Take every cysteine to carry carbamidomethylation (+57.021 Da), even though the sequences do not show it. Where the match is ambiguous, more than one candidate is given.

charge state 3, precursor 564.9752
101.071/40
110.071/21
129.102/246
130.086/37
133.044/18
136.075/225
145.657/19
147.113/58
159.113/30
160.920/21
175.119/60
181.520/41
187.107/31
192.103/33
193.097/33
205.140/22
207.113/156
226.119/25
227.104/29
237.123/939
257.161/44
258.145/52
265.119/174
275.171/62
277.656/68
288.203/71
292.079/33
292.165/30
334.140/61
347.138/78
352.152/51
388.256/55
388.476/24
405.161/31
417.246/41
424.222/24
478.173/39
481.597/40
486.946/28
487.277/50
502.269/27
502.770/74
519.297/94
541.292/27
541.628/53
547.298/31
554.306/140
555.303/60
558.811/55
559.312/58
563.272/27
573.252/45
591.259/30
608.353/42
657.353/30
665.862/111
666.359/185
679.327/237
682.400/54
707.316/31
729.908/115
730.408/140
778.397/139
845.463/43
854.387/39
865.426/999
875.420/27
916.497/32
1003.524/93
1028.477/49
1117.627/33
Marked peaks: 175.119 = y1 +R | 288.203 = y2 +L | 417.246 = y3 +E | 554.306 = y4 +H | 277.656 = y4++ | 682.400 = y5 +K | 845.463 = y6 +Y | 916.497 = y7 +A | 1003.524 = y8 +S | 502.269 = y8++ | 558.811 = y9++ +L | 608.353 = y10++ +V | 665.862 = y11++ +D | 729.908 = y12++ +K | 541.292 = y13+++ +Y | 657.353 = y11-NH3++ | 207.113 = a2 | 110.071 = imm(H) | 136.075 = imm(Y) | 559.312 = y9++ 13C | 730.408 = y12++ 13C
Interpretation: AYKDVLSAYKHELR (99%)
Mods: none
Elemental formula: C77H121N21O22
Share of listed intensity explained: 26%
Bond coverage: 13 of 13
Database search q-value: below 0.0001
From protein: Ribosomal protein RPS6 (TGRH88_009220, A0A7J6KCE7)
Position in protein: 263-276
Taxon: Toxoplasma gondii
Likely co-fragmented peptide: TYSVCMLQK/2 at m/z 565.27, with 147.113 = y1 | 265.119 = b2 | 275.171 = y2 | 352.152 = b3 | 388.256 = y3 | 519.297 = y4 | 679.327 = y5 | 778.397 = y6 | 865.426 = y7

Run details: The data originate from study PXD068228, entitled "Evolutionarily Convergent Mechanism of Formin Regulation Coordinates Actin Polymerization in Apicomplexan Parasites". The sample was sourced from Toxoplasma gondii ME49. Experimental condition: strain: ME49; extract: in-gel tryptic digest. Protease: trypsin. Instrument | Orbitrap Eclipse.